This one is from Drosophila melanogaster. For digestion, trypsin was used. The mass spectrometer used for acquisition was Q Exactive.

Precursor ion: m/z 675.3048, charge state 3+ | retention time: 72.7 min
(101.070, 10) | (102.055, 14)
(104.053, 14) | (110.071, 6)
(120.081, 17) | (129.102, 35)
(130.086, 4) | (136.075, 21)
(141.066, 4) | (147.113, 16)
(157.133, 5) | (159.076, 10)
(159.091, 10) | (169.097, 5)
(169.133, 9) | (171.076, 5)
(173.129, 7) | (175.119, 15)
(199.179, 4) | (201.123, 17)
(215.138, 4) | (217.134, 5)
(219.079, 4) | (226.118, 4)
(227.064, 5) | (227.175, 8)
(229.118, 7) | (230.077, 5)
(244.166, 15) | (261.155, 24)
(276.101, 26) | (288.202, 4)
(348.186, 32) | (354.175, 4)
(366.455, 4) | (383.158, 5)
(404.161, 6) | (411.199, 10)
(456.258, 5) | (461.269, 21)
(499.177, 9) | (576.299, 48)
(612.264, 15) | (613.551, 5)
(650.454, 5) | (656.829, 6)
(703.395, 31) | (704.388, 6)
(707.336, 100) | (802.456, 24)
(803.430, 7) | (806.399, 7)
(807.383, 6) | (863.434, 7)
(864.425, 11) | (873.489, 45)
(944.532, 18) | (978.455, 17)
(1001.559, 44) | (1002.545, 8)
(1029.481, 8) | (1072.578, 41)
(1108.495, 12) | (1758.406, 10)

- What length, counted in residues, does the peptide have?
  Number of residues: 20.

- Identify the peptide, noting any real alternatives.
  GTDGGELSTVEDGVMDISNK (fairly confident)

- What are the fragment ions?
  147.113  y1
261.155  y2
348.186  y3
461.269  y4
576.299  y5
707.336  y6
354.175  y6^2
806.399  y7
863.434  y8
978.455  y9
159.076  b2
129.102  y1-H2O
130.086  y1-NH3
141.066  b2-H2O
499.177  b6-H2O
612.264  b7-H2O
230.077  int(DGG)
102.055  Imm-E
104.053  Imm-M

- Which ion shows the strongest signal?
  Identity of m/z 707.336: y6 - the last 6 residues (MDISNK), charge 1+.

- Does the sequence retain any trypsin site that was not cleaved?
  Zero missed sites.

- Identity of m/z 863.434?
  mz=863.434; ion=y8; description=the last 8 residues (GVMDISNK), charge 1+

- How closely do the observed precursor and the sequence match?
  The calculated value is m/z 675.3090, and the resulting error is -6.2 ppm.